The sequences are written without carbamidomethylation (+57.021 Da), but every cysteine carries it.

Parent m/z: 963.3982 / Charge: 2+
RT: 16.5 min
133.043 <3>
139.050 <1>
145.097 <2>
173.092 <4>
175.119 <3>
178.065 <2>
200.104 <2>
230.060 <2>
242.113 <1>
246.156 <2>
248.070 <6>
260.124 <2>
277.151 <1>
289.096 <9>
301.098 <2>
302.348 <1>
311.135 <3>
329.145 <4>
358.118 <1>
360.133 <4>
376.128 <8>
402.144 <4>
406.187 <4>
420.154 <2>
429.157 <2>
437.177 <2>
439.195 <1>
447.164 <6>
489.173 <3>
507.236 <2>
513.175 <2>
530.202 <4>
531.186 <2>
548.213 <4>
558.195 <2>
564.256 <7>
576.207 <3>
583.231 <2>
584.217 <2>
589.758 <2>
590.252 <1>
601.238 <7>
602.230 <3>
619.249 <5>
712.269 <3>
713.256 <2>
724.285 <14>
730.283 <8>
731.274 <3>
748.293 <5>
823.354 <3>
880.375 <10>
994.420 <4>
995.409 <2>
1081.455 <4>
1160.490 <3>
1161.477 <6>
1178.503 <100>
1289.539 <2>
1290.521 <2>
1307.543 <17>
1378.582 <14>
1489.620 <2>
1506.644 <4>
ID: TASCQAEPSNGVCGTCAR
Certainty: firm, 99%
Modifications: only the fixed ones; Monoisotopic mass: 1924.7826 Da; Precursor neutral mass: 1924.782 Da; Stretches of unproven order: T1-A2
Annotation: {"175.12": "y1", "246.16": "y2", "406.19": "y3", "507.24": "y4", "564.26": "y5", "724.29": "y6", "823.35": "y7", "880.38": "y8", "994.42": "y9", "1081.46": "y10", "1178.50": "y11", "589.76": "y11++", "1307.54": "y12", "1378.58": "y13", "1506.64": "y14", "173.09": "b2", "260.12": "b3", "420.15": "b4", "548.21": "b5", "619.25": "b6", "748.29": "b7", "1160.49": "y11-H2O", "1161.48": "y11-NH3", "1289.54": "y12-H2O", "1290.52": "y12-NH3", "1489.62": "y14-NH3", "242.11": "b3-H2O", "402.14": "b4-H2O", "530.20": "b5-H2O", "531.19": "b5-NH3", "601.24": "b6-H2O", "730.28": "b7-H2O", "145.10": "a2", "200.10": "QA internal", "230.06": "SC-H2O internal", "248.07": "SC internal", "289.10": "CQ internal", "311.14": "QAE-H2O internal", "329.15": "QAE internal", "358.12": "SCQ-H2O internal", "360.13": "CQA internal", "376.13": "SCQ internal", "447.16": "ASCQ internal", "489.17": "CQAE internal", "133.04": "imm C(cam)"}

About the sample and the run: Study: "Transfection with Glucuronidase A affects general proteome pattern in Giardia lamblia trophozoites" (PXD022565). Species sampled: Giardia duodenalis assemblage B. Experimental condition: strain: WBC6; material: trophozoites; genotype: wild type (untransfected); medium: modified TYI-S-33. The enzyme used for digestion was trypsin. Spectra were recorded on Q Exactive HF using HCD fragmentation.